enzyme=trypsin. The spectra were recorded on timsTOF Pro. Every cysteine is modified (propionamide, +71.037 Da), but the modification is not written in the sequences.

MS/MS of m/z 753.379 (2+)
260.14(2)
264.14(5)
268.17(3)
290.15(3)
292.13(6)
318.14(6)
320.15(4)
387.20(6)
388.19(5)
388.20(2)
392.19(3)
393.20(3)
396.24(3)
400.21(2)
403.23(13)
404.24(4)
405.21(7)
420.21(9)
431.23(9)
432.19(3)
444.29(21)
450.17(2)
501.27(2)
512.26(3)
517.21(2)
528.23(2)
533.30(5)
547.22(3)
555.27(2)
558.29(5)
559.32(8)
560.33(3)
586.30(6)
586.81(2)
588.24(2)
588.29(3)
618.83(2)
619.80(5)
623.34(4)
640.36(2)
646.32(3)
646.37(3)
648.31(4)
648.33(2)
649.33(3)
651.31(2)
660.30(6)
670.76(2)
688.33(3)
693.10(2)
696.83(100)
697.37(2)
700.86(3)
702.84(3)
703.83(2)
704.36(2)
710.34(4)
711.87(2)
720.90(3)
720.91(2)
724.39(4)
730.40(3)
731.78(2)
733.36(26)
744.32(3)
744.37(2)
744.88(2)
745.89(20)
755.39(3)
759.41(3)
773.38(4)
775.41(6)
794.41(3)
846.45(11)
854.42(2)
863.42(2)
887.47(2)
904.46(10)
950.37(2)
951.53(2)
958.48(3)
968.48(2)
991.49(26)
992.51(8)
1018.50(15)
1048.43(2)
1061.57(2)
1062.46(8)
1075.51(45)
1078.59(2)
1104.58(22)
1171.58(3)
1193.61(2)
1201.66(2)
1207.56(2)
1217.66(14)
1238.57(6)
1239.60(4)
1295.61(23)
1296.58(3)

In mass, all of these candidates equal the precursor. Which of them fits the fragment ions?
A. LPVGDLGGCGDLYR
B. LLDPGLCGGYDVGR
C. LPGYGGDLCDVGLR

Option C. Matched b and y ion counts: 3 for A, 1 for B and 16 for C.

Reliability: near certain
Fragment annotation: 268.17 [b3], 318.14 [PGY internal], 403.23 [a4], 431.23 [b4], 444.29 [y4], 547.22 [PGYGGD internal], 559.32 [y5], 619.80 [y11 2+], 648.31 [y12 2+], 660.30 [b7], 688.33 [y13-NH3 2+], 696.83 [y13 2+], 733.36 [y6], 744.37 [precursor-H2O 2+], 773.38 [b8], 846.45 [y7], 1018.50 [y9], 1062.46 [b10], 1075.51 [y10], 1238.57 [y11], 1295.61 [y12]